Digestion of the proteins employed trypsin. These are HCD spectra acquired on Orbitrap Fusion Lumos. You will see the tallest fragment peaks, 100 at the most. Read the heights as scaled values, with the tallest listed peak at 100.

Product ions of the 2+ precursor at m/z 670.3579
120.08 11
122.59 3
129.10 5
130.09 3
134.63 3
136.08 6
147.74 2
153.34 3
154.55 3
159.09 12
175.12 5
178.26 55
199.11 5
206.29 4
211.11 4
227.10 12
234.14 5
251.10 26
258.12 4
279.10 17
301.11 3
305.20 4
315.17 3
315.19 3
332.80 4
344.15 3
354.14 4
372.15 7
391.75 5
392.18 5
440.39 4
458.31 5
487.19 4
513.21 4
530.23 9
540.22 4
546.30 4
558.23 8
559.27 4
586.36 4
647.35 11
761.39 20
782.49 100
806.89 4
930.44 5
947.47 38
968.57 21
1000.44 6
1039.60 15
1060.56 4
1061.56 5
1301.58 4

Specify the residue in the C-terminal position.
R, that is, arginine.

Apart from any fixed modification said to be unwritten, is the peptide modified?
None.

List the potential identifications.
GDGAAWPVQGLIR, very strong

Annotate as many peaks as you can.
y1 = 175.12 | y4 = 458.31 | y5 = 586.36 | y7 = 782.49 | y7(2+) = 391.75 | y8 = 968.57 | y9 = 1039.60 | b4 = 301.11 | b5 = 372.15 | b6 = 558.23 | b5-H2O = 354.14 | b6-H2O = 540.22 | a5 = 344.15 | a6 = 530.23 | immonium W = 159.09

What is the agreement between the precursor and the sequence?
The calculated m/z equals 670.3595; accordingly, the error equals -2.4 ppm.

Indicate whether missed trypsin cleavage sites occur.
Zero.

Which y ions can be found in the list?
y1, y4, y5, y7, y8 and y9.